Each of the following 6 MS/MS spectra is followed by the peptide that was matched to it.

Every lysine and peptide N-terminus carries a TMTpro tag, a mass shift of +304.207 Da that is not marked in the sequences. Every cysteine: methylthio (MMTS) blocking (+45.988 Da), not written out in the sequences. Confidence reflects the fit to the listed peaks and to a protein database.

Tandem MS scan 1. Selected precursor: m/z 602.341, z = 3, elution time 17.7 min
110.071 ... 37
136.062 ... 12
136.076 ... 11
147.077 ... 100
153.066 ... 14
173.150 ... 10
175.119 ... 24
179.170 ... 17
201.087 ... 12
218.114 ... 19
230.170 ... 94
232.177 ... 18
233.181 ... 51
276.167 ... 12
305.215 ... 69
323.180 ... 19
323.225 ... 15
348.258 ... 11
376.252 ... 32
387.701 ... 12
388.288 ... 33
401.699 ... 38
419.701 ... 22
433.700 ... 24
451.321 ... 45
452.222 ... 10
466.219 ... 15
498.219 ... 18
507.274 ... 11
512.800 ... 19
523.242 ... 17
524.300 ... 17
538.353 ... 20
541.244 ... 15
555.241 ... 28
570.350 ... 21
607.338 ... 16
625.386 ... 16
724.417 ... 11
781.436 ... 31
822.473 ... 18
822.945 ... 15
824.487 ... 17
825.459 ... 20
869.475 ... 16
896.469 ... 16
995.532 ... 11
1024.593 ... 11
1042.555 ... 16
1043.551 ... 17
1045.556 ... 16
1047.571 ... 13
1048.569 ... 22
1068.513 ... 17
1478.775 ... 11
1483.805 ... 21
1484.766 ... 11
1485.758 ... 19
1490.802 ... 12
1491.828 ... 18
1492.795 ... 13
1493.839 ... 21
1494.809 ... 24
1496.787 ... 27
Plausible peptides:
1) KGDDGSGEK (prob. 0.90)
Modified residues: only the fixed ones
Formula: C58[13C]21H132N14[15N]6O26
Intensity explained: 15%
Bonds covered: 5 of 8
Protein match: Scaffold attachment factor B1 (SAFB, Q15424)
Protein's organism: Homo sapiens
Peaks accounted for: 451.321 is y1+; 724.417 is y4+; 781.436 is y5+; 896.469 is y6+; 1068.513 is y8+; 1024.593 is b4+; 512.800 is b4++; 305.215 is intact tag

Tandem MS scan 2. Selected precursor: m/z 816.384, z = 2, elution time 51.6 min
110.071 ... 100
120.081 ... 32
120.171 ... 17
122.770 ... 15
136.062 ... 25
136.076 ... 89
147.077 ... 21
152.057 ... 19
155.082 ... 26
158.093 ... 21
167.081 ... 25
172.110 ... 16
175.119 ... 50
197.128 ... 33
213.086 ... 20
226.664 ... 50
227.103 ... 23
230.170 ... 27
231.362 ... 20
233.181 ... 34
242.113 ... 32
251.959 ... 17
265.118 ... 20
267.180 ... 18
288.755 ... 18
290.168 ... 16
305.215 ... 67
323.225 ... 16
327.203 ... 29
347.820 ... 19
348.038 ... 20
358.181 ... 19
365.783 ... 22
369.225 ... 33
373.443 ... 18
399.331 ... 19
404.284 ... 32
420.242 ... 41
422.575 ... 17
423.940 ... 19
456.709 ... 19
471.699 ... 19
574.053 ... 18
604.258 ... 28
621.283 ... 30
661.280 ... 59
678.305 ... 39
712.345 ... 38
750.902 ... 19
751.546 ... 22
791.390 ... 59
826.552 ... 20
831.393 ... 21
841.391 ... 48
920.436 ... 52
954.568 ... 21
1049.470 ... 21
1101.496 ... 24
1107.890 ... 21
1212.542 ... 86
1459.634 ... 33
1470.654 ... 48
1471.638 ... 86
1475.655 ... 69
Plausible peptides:
1) DYEEIGPSICR (prob. 0.99)
Modified residues: only the fixed ones
Formula: C63[13C]7H111N15[15N]2O23S2
Intensity explained: 37%
Bonds covered: 7 of 10
Protein match: Actin-related protein 3 (ACTR3, P61158)
Protein's organism: Homo sapiens
Peaks accounted for: 175.119 is y1+; 621.283 is y5+; 678.305 is y6+; 791.390 is y7+; 920.436 is y8+; 1049.470 is y9+; 1212.542 is y10+; 420.242 is b1+; 712.345 is b3+; 841.391 is b4+; 158.093 is y1-NH3+; 604.258 is y5-NH3+; 661.280 is y6-NH3+; 242.113 is int(GPS); 136.076 is Y immonium; 305.215 is intact tag

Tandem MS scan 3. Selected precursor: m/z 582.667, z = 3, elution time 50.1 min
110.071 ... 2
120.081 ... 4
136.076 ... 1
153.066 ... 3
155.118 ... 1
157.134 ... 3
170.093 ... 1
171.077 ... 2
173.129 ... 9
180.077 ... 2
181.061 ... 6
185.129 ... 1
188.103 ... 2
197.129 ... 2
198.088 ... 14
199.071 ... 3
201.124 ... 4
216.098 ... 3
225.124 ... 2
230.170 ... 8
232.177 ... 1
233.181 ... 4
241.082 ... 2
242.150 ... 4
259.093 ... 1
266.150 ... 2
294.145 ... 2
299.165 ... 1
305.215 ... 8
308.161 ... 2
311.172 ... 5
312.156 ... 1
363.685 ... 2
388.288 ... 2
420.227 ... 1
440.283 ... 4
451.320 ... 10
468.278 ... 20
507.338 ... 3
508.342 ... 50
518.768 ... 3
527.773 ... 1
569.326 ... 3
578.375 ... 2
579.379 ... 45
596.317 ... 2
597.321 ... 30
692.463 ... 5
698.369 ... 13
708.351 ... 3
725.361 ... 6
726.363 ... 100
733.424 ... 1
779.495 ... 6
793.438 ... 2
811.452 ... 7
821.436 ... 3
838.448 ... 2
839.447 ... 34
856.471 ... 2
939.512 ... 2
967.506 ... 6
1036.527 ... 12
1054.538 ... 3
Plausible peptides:
1) YEELQSLAGK (prob. 0.99)
Modified residues: only the fixed ones
Formula: C66[13C]14H130N14[15N]4O24
Intensity explained: 83%
Bonds covered: 9 of 9
Protein match: Keratin, type II cytoskeletal 8 (KRT8, P05787)
Protein's organism: Homo sapiens
Peaks accounted for: 451.320 is y1+; 508.342 is y2+; 579.379 is y3+; 692.463 is y4+; 779.495 is y5+; 468.278 is b1+; 597.321 is b2+; 726.363 is b3+; 839.447 is b4+; 967.506 is b5+; 1054.538 is b6+; 708.351 is b3-H2O+; 821.436 is b4-H2O+; 1036.527 is b6-H2O+; 440.283 is a1+; 569.326 is a2+; 698.369 is a3+; 811.452 is a4+; 939.512 is a5+; 157.134 is int(LA-CO); 173.129 is int(SL-CO); 185.129 is int(LA); 188.103 is int(QS-CO); 198.088 is int(QS-H2O); 201.124 is int(SL); 216.098 is int(QS); 241.082 is int(EE-H2O); 242.150 is int(LQ); 259.093 is int(EE); 136.076 is Y immonium; 305.215 is intact tag

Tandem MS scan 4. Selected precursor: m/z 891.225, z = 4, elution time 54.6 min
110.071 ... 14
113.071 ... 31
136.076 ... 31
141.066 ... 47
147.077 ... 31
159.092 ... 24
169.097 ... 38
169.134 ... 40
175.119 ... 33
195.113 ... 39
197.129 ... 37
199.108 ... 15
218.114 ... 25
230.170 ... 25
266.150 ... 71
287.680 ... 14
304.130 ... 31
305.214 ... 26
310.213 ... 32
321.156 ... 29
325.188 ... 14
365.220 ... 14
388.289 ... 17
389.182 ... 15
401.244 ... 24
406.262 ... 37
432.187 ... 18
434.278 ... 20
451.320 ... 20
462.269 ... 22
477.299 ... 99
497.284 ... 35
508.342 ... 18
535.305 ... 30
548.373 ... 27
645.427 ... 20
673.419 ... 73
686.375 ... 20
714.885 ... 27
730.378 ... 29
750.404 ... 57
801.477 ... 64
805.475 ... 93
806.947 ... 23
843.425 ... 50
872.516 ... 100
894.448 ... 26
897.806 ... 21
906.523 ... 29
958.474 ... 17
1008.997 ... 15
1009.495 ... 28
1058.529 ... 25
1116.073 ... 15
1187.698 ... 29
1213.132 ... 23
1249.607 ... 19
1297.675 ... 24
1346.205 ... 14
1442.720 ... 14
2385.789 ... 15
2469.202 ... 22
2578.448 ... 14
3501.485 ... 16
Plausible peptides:
1) TAPVQAPPAPVIVTETPEPAMTSGVYRPPGAR (prob. 0.90)
Modified residues: only the fixed ones
Formula: C153[13C]7H258N40[15N]2O47S
Intensity explained: 45%
Bonds covered: 13 of 31
Protein match: Protein CDV3 homolog (CDV3, Q9UKY7)
Protein's organism: Homo sapiens
Peaks accounted for: 175.119 is y1+; 497.284 is y5+; 730.378 is y14++; 843.425 is y16++; 958.474 is y18++; 1008.997 is y19++; 1058.529 is y20++; 1213.132 is y23++; 406.262 is b1+; 477.299 is b2+; 673.419 is b4+; 801.477 is b5+; 872.516 is b6+; 1442.720 is y14-NH3+; 645.427 is a4+; 266.150 is int(APP); 310.213 is int(PVI); 325.188 is int(PVQ); 365.220 is int(PAPV); 462.269 is int(PPAPV); 136.076 is Y immonium; 305.214 is intact tag; 1009.495 is y19++ iso1

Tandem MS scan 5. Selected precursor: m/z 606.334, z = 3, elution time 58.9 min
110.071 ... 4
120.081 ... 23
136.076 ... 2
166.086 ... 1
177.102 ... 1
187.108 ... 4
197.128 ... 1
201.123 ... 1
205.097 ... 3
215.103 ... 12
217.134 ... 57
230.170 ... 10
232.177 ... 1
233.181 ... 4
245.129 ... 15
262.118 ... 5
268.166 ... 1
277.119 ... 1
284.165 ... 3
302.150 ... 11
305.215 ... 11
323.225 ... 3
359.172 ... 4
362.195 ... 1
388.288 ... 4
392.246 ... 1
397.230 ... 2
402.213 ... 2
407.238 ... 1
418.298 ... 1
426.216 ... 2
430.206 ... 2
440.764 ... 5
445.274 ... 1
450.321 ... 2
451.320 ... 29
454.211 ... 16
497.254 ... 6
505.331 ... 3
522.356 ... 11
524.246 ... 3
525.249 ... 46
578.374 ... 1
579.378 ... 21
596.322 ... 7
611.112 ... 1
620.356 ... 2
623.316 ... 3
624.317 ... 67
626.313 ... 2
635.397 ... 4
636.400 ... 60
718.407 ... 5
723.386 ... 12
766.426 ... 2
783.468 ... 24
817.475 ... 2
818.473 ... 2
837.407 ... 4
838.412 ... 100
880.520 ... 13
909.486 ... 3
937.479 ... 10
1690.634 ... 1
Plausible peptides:
1) CAVVDVPFGGAK (prob. 0.99)
Modified residues: only the fixed ones
Formula: C69[13C]14H135N15[15N]4O21S2
Intensity explained: 87%
Bonds covered: 11 of 11
Peaks accounted for: 451.320 is y1+; 522.356 is y2+; 579.378 is y3+; 636.400 is y4+; 783.468 is y5+; 880.520 is y6+; 440.764 is y6++; 454.211 is b1+; 525.249 is b2+; 624.317 is b3+; 723.386 is b4+; 838.412 is b5+; 937.479 is b6+; 505.331 is y2-NH3+; 426.216 is a1+; 497.254 is a2+; 596.322 is a3+; 909.486 is a6+; 177.102 is int(FG-CO); 187.108 is int(VD-CO); 197.128 is int(VP); 205.097 is int(FG); 215.103 is int(VD); 217.134 is int(PF-CO); 245.129 is int(PF); 262.118 is int(FGG); 302.150 is int(PFG); 359.172 is int(PFGG); 430.206 is int(PFGGA); 120.081 is F immonium; 305.215 is intact tag

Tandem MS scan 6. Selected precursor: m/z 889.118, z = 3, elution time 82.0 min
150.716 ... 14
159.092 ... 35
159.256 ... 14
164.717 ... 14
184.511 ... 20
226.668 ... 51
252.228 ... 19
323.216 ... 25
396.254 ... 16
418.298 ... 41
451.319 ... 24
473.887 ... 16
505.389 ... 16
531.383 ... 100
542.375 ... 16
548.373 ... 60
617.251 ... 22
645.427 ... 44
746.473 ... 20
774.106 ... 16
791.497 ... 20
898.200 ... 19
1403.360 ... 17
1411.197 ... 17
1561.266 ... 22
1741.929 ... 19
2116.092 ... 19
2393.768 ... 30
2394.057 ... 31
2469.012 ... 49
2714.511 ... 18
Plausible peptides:
1) LIPYTSVEDFDWCTPPK (prob. 0.90)
Modified residues: only the fixed ones
Formula: C111[13C]14H187N21[15N]4O34S2
Intensity explained: 44%
Bonds covered: 7 of 16
Protein match: Structural maintenance of chromosomes flexible hinge domain-containing protein 1 (SMCHD1, A6NHR9)
Protein's organism: Homo sapiens
Peaks accounted for: 451.319 is y1+; 548.373 is y2+; 645.427 is y3+; 323.216 is y3++; 746.473 is y4+; 418.298 is b1+; 531.383 is b2+; 791.497 is b4+; 159.092 is W immonium

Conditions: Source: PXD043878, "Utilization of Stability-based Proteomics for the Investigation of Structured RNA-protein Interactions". The analysed material came from Homo sapiens. Recorded for this sample: strain: LNCaP; material: nuclear lysate. Protein digestion was performed with trypsin. Tandem mass spectra were obtained on Orbitrap Exploris 480 by means of HCD fragmentation.